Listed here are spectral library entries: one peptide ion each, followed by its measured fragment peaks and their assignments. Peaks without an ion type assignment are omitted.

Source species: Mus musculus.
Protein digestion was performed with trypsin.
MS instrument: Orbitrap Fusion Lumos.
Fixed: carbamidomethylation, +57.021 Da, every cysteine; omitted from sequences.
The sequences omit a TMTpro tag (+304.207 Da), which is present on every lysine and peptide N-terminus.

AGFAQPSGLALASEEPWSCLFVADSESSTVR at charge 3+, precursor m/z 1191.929
120.081 4 immonium F
175.120 9 y1
224.105 15 internal PSG-H2O
242.115 9 internal PSG
256.145 10 internal PW-CO
284.141 15 internal PW
305.214 7 whole tag
346.125 6 internal SEE
376.251 8 b1
426.236 9 internal PSGLA
433.278 7 b2
539.324 4 internal PSGLAL
549.301 11 y5
552.351 5 a3
580.341 17 b3
651.379 32 b4
751.445 9 a5
765.374 32 y7
779.440 100 b5
880.408 13 y8
951.432 23 y9
963.522 7 b7
1020.553 14 b8
1050.512 12 y10
1133.644 7 b9
1134.648 8 b9 isotope
1197.572 18 y11
1204.668 9 b10
1317.758 6 b11
1557.726 8 y14
Assignment confidence: 99%